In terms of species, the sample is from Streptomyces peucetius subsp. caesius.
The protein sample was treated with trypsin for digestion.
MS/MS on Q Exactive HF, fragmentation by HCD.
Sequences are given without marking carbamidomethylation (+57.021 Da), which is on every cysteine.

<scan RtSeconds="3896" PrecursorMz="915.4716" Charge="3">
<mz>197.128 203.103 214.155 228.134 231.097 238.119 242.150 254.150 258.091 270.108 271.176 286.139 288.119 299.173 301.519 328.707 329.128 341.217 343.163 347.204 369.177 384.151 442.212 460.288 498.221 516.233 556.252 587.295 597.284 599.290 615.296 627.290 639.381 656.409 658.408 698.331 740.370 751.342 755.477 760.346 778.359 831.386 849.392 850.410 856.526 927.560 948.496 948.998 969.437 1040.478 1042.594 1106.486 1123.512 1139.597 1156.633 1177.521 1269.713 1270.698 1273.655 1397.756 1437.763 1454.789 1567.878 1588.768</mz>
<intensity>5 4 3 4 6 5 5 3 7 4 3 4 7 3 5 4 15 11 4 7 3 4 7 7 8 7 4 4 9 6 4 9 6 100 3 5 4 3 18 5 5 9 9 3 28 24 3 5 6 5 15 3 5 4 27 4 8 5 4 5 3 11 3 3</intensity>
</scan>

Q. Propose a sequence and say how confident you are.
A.
1. TEGLDVYAPCALGGALNDATVPVLTAR (99%)

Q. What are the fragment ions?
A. 656.409 -> y6, 856.526 -> y8, 1156.633 -> y11, 927.560 -> y9, 755.477 -> y7, 1042.594 -> y10, 329.128 -> int. APC, 1454.789 -> y15, 831.386 -> b8-H2O, 849.392 -> b8, 597.284 -> b6-H2O, 1269.713 -> y12, 498.221 -> b5-H2O, 288.119 -> b3, 258.091 -> int. PC, 347.204 -> y3, 442.212 -> int. PCAL, 460.288 -> y4, 516.233 -> b5, 639.381 -> y6-NH3, 231.097 -> b2, 1397.756 -> y14, 242.150 -> int. ALG, 197.128 -> int. VP, 760.346 -> b7-H2O, 778.359 -> b7, 948.998 -> y19^2+ M+1, 286.139 -> int. GLD, 203.103 -> a2, 556.252 -> int. PCALGG, 1177.521 -> b11, 343.163 -> int. LND, 1139.597 -> y11-NH3, 228.134 -> int. LN, 615.296 -> b6, 270.108 -> b3-H2O, 328.707 -> y6^2+, 1588.768 -> b16, 271.176 -> y5-H2O^2+, 1567.878 -> y16, 1437.763 -> y15-NH3, 948.496 -> y19^2+, 299.173 -> int. ALN, 1106.486 -> b10

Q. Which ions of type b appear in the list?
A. b2, b3, b5, b6, b7, b8, b10, b11 and b16.

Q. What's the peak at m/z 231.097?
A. The peak at m/z 231.097 is the ion b2, which here means the first 2 residues (TE), charge 1+.